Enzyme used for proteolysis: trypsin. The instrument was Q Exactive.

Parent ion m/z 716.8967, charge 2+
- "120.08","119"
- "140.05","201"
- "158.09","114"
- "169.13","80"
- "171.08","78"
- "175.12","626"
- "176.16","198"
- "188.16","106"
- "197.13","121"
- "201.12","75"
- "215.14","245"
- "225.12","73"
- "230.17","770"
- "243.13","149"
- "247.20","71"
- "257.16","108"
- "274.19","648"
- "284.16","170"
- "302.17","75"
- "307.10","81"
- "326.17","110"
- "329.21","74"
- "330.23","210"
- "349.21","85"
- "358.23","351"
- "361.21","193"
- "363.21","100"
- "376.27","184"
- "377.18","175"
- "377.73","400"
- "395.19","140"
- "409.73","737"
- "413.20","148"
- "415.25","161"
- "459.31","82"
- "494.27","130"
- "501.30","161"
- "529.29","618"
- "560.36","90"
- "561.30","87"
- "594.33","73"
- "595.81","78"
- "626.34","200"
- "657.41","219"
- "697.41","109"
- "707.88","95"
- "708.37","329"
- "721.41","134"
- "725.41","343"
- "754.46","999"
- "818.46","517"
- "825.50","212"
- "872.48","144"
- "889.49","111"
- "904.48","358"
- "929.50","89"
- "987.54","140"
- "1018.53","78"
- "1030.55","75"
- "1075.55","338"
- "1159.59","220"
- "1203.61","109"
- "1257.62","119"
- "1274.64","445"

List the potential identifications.
[TMT6plex]-QGNPVFGTEVR
Certainty: probable

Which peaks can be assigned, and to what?
- 120.08: immonium F
- 158.09: y1-NH3
- 175.12: y1
- 230.17: tag ion
- 257.16: y2-NH3
- 274.19: y2
- 330.23: a1
- 358.23: b1
- 415.25: b2
- 501.30: a3
- 529.29: b3
- 561.30: y5
- 626.34: b4
- 697.41: a5
- 707.88: p-H2O++
- 725.41: b5
- 872.48: b6
- 904.48: y8
- 929.50: b7
- 1018.53: y9
- 1030.55: b8
- 1075.55: y10
- 1159.59: b9

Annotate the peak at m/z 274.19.
Identity of m/z 274.19: y2 - the last 2 residues (VR), charge 1+.

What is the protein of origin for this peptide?
Thyroglobulin type-1 domain-containing protein (NEMVEDRAFT_v1g107313, A7S7C3), residues 31 to 41.

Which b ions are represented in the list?
b1, b2, b3, b4, b5, b6, b7, b8 and b9.

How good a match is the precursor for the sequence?
Since the calculated m/z is 716.8909, the error works out to +8.0 ppm.